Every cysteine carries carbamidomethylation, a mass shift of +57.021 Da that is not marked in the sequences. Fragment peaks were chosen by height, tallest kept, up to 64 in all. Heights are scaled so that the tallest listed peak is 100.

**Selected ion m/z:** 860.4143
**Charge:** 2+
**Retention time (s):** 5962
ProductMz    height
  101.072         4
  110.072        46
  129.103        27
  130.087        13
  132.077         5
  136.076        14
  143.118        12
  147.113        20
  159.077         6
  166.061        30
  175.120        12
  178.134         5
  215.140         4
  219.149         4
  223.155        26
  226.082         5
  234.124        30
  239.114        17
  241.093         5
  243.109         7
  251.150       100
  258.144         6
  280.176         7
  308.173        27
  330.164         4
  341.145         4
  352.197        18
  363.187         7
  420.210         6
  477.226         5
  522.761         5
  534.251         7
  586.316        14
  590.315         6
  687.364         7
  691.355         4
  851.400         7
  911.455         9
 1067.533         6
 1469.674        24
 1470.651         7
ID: not identified

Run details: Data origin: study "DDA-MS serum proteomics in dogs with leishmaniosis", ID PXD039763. The sample was prepared from Canis lupus familiaris. Sample details: material: serum; extract: SCX elution 100 mM NH4HCO3. Digestion was done with trypsin. Source instrument: Q Exactive.